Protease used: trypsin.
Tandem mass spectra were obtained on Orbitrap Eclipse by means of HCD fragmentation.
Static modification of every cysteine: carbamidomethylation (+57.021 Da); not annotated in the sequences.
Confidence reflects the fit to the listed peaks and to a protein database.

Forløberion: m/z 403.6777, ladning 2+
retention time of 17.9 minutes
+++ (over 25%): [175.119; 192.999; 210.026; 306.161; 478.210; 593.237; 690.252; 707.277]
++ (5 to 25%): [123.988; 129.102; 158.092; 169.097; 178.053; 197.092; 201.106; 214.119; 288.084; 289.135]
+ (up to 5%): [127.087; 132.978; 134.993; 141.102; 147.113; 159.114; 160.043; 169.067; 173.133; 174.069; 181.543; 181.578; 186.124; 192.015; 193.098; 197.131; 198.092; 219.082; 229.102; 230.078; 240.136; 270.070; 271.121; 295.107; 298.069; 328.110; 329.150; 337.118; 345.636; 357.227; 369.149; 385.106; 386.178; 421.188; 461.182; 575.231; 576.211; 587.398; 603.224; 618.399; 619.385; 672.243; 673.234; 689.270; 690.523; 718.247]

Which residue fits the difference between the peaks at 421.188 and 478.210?
A gap of 57.022 fits glycine (G), residue mass 57.021.

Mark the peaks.
- y(1)-17, 158.092
- y(1), 175.119
- a(2), 186.124
- b(2)-17, 197.092
- b(2), 214.119
- internal ND, 230.078
- internal DGD, 288.084
- y(2)-17, 289.135
- y(2), 306.161
- b(3), 329.150
- y(3), 421.188
- y(4)-17, 461.182
- y(4), 478.210
- y(5)-18, 575.231
- y(5)-17, 576.211
- y(5), 593.237
- y(6)-18, 689.270
- y(6)-17, 690.252
- y(6), 707.277

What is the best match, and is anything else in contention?
VNDGDMR, probability 0.99

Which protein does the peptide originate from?
Galectin-3-binding protein (LGALS3BP, Q08380), residues 19 to 25.

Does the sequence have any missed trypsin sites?
No.

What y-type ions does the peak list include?
y1, y2, y3, y4, y5 and y6.

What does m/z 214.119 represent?
The peak at m/z 214.119 is the ion b(2), which here means the first 2 residues (VN), charge 1+.